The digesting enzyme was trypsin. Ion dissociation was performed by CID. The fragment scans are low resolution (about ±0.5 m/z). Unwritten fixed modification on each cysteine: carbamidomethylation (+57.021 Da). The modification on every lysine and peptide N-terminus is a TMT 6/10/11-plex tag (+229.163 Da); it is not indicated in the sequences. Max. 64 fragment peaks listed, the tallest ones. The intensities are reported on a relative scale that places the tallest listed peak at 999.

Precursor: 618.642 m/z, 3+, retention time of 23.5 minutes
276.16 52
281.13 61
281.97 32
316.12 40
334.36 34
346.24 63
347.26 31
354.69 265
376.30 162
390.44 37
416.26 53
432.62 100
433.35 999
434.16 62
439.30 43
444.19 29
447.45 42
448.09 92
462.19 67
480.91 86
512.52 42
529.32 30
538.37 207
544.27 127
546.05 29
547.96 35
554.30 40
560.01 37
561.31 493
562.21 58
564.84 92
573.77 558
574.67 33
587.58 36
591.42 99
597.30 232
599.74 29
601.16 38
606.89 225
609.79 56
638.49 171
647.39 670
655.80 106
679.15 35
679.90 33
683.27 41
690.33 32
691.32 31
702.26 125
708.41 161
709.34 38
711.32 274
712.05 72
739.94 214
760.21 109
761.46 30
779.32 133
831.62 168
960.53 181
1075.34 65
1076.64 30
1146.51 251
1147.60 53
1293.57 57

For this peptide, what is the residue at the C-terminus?
That is lysine (K).

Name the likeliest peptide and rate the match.
WQSEAEDAM[Oxidation]QGK (0.99)

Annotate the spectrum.
354.69 → y4++
376.30 → y1+
433.35 → y2+
434.16 → y2+ isotope
448.09 → y6++
480.91 → b6++
529.32 → b7-H2O++
538.37 → b7++
544.27 → b2+
547.96 → y8++
561.31 → y3+
562.21 → y3+ isotope
564.84 → b8-H2O++
573.77 → b8++
638.49 → b9-H2O++
647.39 → b9++
655.80 → y10++
702.26 → b10-H2O++
708.41 → y4+
709.34 → y4+ isotope
739.94 → b11++
779.32 → y5+
960.53 → b6+
1146.51 → b8+
1147.60 → b8+ isotope
1293.57 → b9+

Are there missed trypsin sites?
There are none.

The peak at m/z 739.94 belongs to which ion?
The peak at m/z 739.94 is assigned to b11++, which represents the first 11 residues (WQSEAEDAMQG), charge 2+.

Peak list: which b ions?
b2, b6, b7, b8, b9 and b11.

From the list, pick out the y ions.
y1, y2, y3, y4, y5, y6, y8 and y10.